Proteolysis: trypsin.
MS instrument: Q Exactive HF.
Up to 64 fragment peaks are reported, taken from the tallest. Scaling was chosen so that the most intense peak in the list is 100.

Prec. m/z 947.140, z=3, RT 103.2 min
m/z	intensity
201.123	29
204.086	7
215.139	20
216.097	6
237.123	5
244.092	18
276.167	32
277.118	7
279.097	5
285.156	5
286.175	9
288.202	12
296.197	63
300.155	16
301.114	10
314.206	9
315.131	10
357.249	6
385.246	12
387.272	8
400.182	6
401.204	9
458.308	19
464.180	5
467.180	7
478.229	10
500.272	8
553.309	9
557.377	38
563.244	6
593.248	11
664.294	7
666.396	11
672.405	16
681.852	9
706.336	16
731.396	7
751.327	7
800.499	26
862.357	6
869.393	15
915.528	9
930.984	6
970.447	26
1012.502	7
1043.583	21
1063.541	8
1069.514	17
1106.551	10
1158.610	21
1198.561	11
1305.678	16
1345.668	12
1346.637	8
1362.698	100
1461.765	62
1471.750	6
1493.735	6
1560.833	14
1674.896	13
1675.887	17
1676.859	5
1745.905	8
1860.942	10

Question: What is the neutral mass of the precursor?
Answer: Using (m/z − 1.00728) × 3, the mass is 2838.398 Da.

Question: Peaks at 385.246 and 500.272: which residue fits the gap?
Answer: Spacing 115.026 -> aspartate (D), residue mass 115.027.

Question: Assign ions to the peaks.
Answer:
y12	1362.698
b3-H2O	296.197
y13	1461.765
y5	557.377
b2	201.123
y7	800.499
y10	1158.610
y9	1043.583
internal-TL	215.139
y4	458.308
internal-DQ	244.092
y15 M+1	1675.887
y11	1305.678
y6	672.405
internal-LAD	300.155
y14	1560.833
y15	1674.896
b4	385.246
y2	288.202
y12-NH3	1345.668
internal-DAN	301.114
internal-ADQ	315.131
y20²⁺	1106.551
y17	1860.942
y12²⁺	681.852
b3	314.206
y8	915.528
internal-TLAD	401.204
internal-TLA	286.175
y16	1745.905
b5	500.272
y3	387.272
internal-STYD	467.180
y18²⁺	1012.502
y13²⁺	731.396
internal-DANV	400.182
y17²⁺	930.984
internal-QS	216.097
a4	357.249
internal-ANV	285.156
internal-YDAN	464.180
internal-YD	279.097

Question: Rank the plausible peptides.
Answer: VTLADQSTYDANVVGFDQDKDVAVLR (near certain, 99%)
Probable second peptide in the scan: IPDALRPPSNTGSGEFEVTYLDSDTR (3+), giving y2 276.167, y4 478.229, y5 593.248, b6 666.396, y6 706.336, y7 869.393, y8 970.447, y9 1069.514, y10 1198.561